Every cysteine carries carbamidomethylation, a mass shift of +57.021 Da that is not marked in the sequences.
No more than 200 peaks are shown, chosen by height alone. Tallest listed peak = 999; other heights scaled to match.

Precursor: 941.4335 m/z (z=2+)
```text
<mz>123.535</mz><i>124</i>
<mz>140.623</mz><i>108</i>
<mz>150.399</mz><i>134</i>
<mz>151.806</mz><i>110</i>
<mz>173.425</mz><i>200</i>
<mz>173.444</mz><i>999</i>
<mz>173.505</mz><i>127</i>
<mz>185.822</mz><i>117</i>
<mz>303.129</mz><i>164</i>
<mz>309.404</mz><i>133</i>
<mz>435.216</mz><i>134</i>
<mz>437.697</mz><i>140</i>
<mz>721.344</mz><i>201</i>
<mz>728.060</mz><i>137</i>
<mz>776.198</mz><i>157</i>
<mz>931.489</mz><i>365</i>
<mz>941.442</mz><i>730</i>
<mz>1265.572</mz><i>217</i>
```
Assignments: {"303.129": "b4", "435.216": "y5", "721.344": "y8", "931.489": "y10", "1265.572": "y13"}
Match: SSGAISNSCSPLNATSGSGK, high
Mods: only the fixed ones
Calculated mass: 1880.8534 Da
Intensity explained: 25%
Backbone bonds with an ion: 5 of 19
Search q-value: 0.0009
Source protein: Spindle and centriole-associated protein 1 (Spice1, Q8C804)
Protein positions: 815-834
Species: Mus musculus
Precursor neutral mass: 1880.852 Da
Stretches of unproven order: S1-A4, I5-N7, S8-S10, P11-L12, N13-T15, S16-K20

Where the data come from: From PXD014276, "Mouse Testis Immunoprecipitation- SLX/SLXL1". Taxon: Mus musculus. Recorded for this sample: material: testis lysate; treatment: SLX/SLXL1 antibody immunoprecipitation. Digestion: trypsin. Acquired with HCD fragmentation.